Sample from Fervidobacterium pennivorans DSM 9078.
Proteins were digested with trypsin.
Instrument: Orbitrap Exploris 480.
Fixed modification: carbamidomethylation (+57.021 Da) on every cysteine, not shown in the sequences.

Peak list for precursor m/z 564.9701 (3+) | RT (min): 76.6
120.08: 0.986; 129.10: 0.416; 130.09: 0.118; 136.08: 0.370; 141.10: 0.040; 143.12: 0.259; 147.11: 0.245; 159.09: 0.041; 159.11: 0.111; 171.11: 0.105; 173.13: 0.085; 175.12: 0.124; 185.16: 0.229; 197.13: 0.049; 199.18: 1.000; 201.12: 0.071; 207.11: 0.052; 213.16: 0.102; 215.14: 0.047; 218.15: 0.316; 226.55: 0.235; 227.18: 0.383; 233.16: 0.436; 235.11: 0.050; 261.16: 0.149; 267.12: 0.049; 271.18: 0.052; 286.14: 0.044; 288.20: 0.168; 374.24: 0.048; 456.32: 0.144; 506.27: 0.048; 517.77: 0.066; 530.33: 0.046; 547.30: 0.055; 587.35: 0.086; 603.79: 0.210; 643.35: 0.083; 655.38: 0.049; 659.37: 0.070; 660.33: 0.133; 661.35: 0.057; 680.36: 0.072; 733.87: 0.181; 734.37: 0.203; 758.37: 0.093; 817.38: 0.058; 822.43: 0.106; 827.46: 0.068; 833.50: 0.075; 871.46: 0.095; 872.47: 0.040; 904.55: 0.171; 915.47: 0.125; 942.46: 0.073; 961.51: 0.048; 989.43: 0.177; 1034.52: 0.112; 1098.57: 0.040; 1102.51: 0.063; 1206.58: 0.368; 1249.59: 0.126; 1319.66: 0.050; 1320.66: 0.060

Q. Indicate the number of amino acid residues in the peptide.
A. The peptide has 15 residues.

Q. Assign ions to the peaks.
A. 147.11 = y1 +K | 218.15 = y2 +A | 643.35 = y6 | 758.37 = y7 +D | 871.46 = y8 +I | 1034.52 = y9 +Y | 517.77 = y9^2 | 1206.58 = y11 +GD | 603.79 = y11^2 | 1319.66 = y12 +L | 660.33 = y12^2 | 733.87 = y13^2 +F | 227.18 = b2 +LI | 374.24 = b3 +F | 659.37 = b6 +LGD | 822.43 = b7 +Y | 129.10 = y1-18 | 130.09 = y1-17 | 201.12 = y2-17 | 199.18 = a2 | 143.12 = internal-LG-28 | 171.11 = internal-LG | 233.16 = internal-IF-28 | 261.16 = internal-IF | 286.14 = internal-LGD | 120.08 = imm. F | 136.08 = imm. Y | 734.37 = y13^2+i | 1320.66 = y12+i

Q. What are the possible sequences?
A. LIFLGDYIDRGPDAK
Certainty: very high, 99%

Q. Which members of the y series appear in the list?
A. y1, y2, y6, y7, y8, y9, y11, y12 and y13.